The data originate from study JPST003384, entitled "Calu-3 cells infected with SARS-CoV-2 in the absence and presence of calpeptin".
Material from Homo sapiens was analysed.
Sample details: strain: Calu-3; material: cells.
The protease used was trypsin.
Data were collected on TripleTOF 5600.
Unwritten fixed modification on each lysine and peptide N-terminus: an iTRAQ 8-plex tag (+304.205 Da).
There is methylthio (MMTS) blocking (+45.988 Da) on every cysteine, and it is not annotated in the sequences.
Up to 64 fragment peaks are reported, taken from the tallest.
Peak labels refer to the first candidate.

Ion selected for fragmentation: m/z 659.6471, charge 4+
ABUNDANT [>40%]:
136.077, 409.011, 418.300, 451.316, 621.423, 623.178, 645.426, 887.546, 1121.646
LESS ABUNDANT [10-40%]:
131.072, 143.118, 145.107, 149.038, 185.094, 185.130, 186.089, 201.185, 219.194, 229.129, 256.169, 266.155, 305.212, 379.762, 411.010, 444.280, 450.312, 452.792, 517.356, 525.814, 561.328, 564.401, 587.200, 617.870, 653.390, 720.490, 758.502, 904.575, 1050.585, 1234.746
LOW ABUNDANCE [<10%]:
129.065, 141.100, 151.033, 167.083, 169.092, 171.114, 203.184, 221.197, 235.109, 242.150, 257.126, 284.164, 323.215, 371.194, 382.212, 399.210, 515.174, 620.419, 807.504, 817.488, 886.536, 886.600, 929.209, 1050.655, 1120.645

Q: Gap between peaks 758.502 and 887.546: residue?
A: Subtraction gives 129.044, which matches the residue mass of glutamate (E) (129.043).

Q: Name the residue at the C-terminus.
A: Residue: lysine (K).

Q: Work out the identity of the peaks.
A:
y1: 451.32
y2: 564.40
y3: 621.42
y4: 720.49
y6: 904.58
y6(2+): 452.79
b1: 418.30
b2: 517.36
b3: 645.43
b4: 758.50
b5: 887.55
b7: 1121.65
b8: 1234.75
y6-NH3(2+): 444.28
internal AG: 129.07
internal AV-CO: 143.12
internal AV: 171.11
internal AL: 185.13
internal AGG: 186.09
internal YA: 235.11
internal QI: 242.15
internal AGGA: 257.13
internal QIE: 371.19
Y immonium: 136.08
intact tag: 305.21

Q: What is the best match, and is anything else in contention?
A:
#1 LVQIEYALAAVAGGAPSVGIK (99%)